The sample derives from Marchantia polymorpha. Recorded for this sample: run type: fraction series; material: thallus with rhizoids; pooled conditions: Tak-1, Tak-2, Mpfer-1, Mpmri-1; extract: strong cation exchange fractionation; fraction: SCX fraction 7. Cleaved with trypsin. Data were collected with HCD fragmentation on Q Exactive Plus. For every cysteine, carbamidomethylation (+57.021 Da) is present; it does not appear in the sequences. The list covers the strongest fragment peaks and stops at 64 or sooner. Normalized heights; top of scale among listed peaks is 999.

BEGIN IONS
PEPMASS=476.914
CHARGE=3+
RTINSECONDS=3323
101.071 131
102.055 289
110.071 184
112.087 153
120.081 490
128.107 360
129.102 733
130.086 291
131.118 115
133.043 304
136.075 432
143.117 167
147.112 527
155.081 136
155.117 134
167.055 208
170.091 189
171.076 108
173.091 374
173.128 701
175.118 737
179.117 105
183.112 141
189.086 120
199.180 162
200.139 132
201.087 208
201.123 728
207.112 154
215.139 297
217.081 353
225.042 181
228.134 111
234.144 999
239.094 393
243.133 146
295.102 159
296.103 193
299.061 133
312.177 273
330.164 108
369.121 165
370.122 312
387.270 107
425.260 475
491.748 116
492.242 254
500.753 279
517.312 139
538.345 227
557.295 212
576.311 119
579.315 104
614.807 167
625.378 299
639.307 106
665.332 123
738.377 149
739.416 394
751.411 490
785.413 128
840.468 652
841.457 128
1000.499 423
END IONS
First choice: VTDLCTNSILHR, probability 99%
Mods: only the fixed ones
Molecular formula: C59H101N19O20S
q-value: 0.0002
Protein match: Mannosylglycerate hydrolase MGH1-like glycoside hydrolase domain-containing protein (AXG93_203s1060, A0A176VKA5)
Residues: 519-530
Neutral mass: 1427.720 Da
Identified fragments: 175.12: y1, 201.12: b2, 173.13: a2, 840.47: y7, 425.26: y3, 1000.50: y8, 739.42: y6, 133.04: C(cam) immonium, 625.38: y5, 500.75: y8++, 312.18: y2, 492.24: y8-NH3++, 538.35: y4, 557.30: y9++, 110.07: H immonium, 614.81: y10++, 112.09: R-NH3 immonium, 183.11: b2-H2O, 665.33: y11++, 491.75: y8-H2O++, 330.16: internal TDL